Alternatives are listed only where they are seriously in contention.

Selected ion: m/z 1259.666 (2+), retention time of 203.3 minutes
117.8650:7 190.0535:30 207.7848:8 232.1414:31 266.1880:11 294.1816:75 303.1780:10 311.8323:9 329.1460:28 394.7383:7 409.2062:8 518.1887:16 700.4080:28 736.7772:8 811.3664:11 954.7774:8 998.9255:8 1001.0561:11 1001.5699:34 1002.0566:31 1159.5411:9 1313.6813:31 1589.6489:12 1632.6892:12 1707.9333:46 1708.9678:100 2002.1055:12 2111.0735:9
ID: [+42.0106]-M[+15.9949]VNDPPVPALLWAQEVGQVLAGR
Conf.: fairly high
Modified residues: acetylation on the N-terminus and oxidation on M1
Calculated monoisotopic mass: 2517.3050 Da
Intensity explained: 53%
Bonds covered: 7 of 22
From protein: Seipin (BSCL2, Q96G97)
Protein positions: 1-23
Protein's organism: Homo sapiens
Measured neutral mass: 2517.317 Da
Peak assignments: internal PPV at 294.1816, y16 at 1707.9333, y12 at 1313.6813, y2 at 232.1414, b1 at 190.0535, y7 at 700.4080, internal VND at 329.1460, b4 at 518.1887, b7 at 811.3664, y19^2 at 1001.0561, y3 at 303.1780, internal DPPV at 409.2062

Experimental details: Material from Homo sapiens was analysed. Sample conditions: strain: MCF7; material: cell line. For digestion, trypsin was used. MS/MS fragmentation: HCD.